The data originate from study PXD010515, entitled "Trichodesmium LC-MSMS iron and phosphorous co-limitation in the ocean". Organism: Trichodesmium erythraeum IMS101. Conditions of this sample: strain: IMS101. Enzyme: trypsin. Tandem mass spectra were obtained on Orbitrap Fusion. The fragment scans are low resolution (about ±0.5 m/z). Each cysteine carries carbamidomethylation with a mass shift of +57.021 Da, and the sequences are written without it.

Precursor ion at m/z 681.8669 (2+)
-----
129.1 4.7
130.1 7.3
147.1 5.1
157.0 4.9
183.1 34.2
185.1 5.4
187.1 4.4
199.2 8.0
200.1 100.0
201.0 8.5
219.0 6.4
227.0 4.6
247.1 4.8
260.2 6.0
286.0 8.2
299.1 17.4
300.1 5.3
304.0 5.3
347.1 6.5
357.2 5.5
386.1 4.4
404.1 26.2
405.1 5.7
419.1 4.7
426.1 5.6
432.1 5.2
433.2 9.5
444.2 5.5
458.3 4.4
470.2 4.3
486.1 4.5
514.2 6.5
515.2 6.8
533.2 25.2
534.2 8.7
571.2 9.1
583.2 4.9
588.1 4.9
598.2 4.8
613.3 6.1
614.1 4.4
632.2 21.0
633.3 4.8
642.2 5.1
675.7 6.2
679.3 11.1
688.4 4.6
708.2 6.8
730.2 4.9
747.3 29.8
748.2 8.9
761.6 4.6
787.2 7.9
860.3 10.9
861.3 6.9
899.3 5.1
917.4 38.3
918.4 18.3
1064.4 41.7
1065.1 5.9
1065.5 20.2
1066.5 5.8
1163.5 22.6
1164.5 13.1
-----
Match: AQVFGIDVEGSLK (99%)
Modifications: none
Precursor mass error: +0.1 ppm
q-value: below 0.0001
Source protein: Thioredoxin-disulfide reductase (Tery_1699, Q114W0)
Residues: 82-94
Protein's organism: Trichodesmium erythraeum
Order not shown by the fragments: A1-Q2
Ion assignments: 129.1 = y1-H2O | 147.1 = y1 | 183.1 = b2-NH3 | 200.1 = b2 | 260.2 = y2 | 299.1 = b3 | 347.1 = y3 | 386.1 = y4-H2O | 404.1 = y4 | 405.1 = y4 isotope | 486.1 = b5-NH3 | 515.2 = y5-H2O | 533.2 = y5 | 534.2 = y5 isotope | 598.2 = b6-H2O | 632.2 = y6 | 633.3 = y6 isotope | 730.2 = y7-NH3 | 747.3 = y7 | 748.2 = y7 isotope | 860.3 = y8 | 861.3 = y8 isotope | 899.3 = y9-H2O | 917.4 = y9 | 918.4 = y9 isotope | 1064.4 = y10 | 1163.5 = y11 | 1164.5 = y11 isotope